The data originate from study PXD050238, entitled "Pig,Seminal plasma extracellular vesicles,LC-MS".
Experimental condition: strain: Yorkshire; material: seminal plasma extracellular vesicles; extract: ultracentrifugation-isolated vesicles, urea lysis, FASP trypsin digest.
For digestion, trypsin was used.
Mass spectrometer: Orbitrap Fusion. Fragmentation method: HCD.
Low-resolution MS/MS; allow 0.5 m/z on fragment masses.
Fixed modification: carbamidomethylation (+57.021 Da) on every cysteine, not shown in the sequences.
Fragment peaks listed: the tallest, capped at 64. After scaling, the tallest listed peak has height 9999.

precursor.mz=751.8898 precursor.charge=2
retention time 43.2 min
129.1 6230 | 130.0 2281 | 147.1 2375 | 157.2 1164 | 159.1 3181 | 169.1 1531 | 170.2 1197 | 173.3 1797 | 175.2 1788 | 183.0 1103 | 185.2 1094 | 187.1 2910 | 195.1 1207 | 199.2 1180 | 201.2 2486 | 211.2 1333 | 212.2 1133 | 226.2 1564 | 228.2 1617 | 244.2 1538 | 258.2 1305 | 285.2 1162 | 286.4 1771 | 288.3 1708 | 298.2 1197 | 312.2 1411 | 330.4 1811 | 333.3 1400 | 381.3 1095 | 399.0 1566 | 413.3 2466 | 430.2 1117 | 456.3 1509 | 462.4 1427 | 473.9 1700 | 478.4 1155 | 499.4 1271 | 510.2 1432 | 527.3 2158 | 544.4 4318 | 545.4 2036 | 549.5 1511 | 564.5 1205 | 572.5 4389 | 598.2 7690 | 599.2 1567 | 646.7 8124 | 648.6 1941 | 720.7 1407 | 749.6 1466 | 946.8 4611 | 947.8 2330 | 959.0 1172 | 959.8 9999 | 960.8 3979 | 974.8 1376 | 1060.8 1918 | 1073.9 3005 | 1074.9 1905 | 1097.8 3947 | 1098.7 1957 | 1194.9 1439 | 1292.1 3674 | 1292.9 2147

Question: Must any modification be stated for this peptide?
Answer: No.

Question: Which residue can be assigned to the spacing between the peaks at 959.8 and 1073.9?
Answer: Observed difference: 114.1. Matching residue: asparagine (N). Residue mass: 114.0.

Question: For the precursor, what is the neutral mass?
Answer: Evaluating 2 × (m/z − 1.00728) gives 1501.765 Da.

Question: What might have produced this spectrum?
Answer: WDKNPLTWESVK - near certain, 99%

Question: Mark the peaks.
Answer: {"y8": 959.8, "y1-18": 129.1, "b4": 544.4, "y8 isotope": 960.8, "y9": 1073.9, "b3-17": 413.3, "b4-17": 527.3, "b4 isotope": 545.4, "y5": 648.6, "y9 isotope": 1074.9, "y6": 749.6, "y4": 462.4, "y3": 333.3, "b3": 430.2}

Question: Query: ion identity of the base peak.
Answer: m/z 959.8 corresponds to y8, i.e. the last 8 residues (PLTWESVK), charge 1+.

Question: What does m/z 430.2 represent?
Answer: At m/z 430.2: b3, corresponding to the first 3 residues (WDK), charge 1+.